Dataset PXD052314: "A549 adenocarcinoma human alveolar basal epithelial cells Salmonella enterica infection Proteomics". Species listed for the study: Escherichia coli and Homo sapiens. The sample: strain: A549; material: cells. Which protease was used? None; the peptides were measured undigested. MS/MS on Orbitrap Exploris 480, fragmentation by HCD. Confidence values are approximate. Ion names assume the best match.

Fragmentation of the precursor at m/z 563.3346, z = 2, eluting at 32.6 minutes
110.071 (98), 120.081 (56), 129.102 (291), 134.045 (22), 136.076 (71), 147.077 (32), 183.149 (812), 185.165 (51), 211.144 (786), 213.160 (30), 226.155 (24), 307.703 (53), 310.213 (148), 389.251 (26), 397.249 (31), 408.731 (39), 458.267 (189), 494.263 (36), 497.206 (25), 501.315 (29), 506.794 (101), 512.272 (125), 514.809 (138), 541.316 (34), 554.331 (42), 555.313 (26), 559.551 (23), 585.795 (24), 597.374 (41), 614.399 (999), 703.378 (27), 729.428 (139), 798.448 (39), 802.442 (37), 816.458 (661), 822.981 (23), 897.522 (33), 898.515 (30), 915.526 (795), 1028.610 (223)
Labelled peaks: y3 +RTI = 389.25, y5 +PK = 614.40, y5²⁺ = 307.70, y6 +D = 729.43, y7 +S = 816.46, y7²⁺ = 408.73, y8 +V = 915.53, y8²⁺ = 458.27, y9 +L = 1028.61, y9²⁺ = 514.81, b2 +PL = 211.14, b3 +V = 310.21, b4 +S = 397.25, b5 +D = 512.27, y5-NH3 = 597.37, y7-H2O = 798.45, y8-H2O = 897.52, b5-H2O = 494.26, a2 = 183.15, p-H2O²⁺ = 554.33, int. LV-CO = 185.17, int. LV = 213.16, int. PK = 226.16
Candidate peptides:
  PLVSDPKRTI (99%)
Formula: C50H88N14O15 | Error: -0.6 ppm | Protein match: Peroxiredoxin-1 (PRDX1, Q06830) | Position in protein: 103-112 | Taxon: Homo sapiens | Observed mass: 1124.655 Da | Order not fixed by the main ion series: P6-K7, R8-I10